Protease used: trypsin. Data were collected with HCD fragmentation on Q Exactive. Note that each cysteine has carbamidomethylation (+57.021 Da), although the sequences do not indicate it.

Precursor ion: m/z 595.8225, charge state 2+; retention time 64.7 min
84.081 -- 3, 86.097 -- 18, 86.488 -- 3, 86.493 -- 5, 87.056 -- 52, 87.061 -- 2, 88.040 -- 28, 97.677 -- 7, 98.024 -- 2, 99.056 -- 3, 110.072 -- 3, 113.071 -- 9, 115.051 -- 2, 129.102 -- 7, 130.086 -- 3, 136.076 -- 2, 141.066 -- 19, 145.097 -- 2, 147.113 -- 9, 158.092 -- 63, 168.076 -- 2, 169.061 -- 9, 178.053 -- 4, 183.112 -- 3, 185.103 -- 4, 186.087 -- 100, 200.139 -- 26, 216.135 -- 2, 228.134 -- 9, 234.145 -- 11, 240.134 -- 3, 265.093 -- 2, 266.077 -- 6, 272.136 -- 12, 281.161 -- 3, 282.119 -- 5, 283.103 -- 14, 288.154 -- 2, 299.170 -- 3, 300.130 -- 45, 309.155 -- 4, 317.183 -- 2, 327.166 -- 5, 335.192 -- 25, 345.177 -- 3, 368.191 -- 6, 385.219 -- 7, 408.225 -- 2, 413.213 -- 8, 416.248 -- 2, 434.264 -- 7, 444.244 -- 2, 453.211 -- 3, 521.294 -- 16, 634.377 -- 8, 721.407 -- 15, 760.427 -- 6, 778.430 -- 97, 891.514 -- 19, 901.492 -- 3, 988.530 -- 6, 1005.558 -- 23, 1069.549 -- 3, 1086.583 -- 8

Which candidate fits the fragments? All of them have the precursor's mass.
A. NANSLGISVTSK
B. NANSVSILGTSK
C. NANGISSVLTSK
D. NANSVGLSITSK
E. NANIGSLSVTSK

Chosen: E (NANIGSLSVTSK). Tally of matched b and y ions: 10 for A, 7 for B, 9 for C, 7 for D and 13 for E.

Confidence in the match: very high
Peak labels:
147.11  y1
234.15  y2
335.19  y3
434.26  y4
521.29  y5
634.38  y6
721.41  y7
778.43  y8
891.51  y9
1005.56  y10
186.09  b2
300.13  b3
413.21  b4
129.10  y1-H2O
130.09  y1-NH3
216.14  y2-H2O
317.18  y3-H2O
416.25  y4-H2O
988.53  y10-NH3
168.08  b2-H2O
169.06  b2-NH3
282.12  b3-H2O
283.10  b3-NH3
453.21  b5-NH3
87.06  a1
158.09  a2
272.14  a3
385.22  a4
200.14  internal NI-CO
228.13  internal NI
288.15  internal SLS
299.17  internal ANI
345.18  internal GSLS
84.08  K-NH3 immonium
86.10  L/I immonium